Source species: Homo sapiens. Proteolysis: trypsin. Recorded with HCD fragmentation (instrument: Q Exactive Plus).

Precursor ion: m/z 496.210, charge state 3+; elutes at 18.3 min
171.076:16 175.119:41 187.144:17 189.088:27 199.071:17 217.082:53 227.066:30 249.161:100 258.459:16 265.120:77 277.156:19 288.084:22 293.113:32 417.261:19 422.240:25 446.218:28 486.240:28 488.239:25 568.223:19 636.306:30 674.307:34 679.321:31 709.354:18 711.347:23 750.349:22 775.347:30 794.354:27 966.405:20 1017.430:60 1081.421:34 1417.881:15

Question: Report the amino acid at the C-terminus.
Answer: Arginine, R.

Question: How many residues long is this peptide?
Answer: 11 residues.

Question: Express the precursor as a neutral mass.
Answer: Taking the proton mass 1.00728 off the m/z and then multiplying by 3 gives 1485.608 Da.

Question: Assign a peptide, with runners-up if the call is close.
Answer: IYEDGDDDM[Oxidation]K[GG]R
How sure: 0.99

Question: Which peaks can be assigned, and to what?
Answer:
175.12  y(1)
249.16  a(2)
277.16  b(2)
288.08  internal DGD
417.26  y(2)
679.32  y(4)
794.35  y(5)
966.41  y(7)
1017.43  y(8)-CH4SO
1081.42  y(8)

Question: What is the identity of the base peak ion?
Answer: m/z 249.161, ion a(2), the first 2 residues (IY), charge 1+, minus CO.

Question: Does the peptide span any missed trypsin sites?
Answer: It has none.

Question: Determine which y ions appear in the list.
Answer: y1, y2, y4, y5, y7 and y8.

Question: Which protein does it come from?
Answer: Calcyclin-binding protein (CACYBP, Q9HB71), residues 198 to 208.